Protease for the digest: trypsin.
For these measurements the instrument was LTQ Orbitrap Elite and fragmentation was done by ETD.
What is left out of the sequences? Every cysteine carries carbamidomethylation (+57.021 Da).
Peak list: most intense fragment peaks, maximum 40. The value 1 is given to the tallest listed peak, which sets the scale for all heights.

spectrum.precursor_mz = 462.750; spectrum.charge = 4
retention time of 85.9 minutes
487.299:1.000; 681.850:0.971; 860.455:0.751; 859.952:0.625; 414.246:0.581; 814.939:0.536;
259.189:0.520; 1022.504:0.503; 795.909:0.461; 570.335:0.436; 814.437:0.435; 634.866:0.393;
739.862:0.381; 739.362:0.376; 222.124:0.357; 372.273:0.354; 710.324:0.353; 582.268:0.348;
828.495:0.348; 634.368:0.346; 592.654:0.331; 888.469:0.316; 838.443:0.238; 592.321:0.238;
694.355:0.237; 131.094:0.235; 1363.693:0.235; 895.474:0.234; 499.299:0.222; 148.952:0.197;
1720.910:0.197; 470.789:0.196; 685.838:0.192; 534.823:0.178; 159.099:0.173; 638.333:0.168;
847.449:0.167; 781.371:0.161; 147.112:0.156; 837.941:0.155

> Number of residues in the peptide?
17 residues.

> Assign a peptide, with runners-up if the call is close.
GFTMQQAAGLRPSDLKK, probability 0.99

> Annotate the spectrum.
131.094 -> z1 | 147.112 -> y1 | 222.124 -> c2 | 259.189 -> z2 | 372.273 -> z3 | 414.246 -> z7^2 | 470.789 -> z8^2 | 487.299 -> z4 | 499.299 -> z9^2 | 534.823 -> z10^2 | 570.335 -> z11^2 | 582.268 -> c5 | 592.321 -> z16^3 | 592.654 -> z16^3+i | 634.368 -> z12^2 | 634.866 -> z12^2+i | 638.333 -> c12^2 | 681.850 -> c13^2 | 710.324 -> c6 | 739.362 -> c14^2 | 739.862 -> c14^2+i | 781.371 -> c7 | 795.909 -> c15^2 | 814.437 -> z15^2 | 814.939 -> z15^2+i | 828.495 -> z7+H | 859.952 -> c16^2 | 860.455 -> c16^2+i | 1022.504 -> c10

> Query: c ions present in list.
c2, c5, c6, c7, c10, c12, c13, c14, c15 and c16.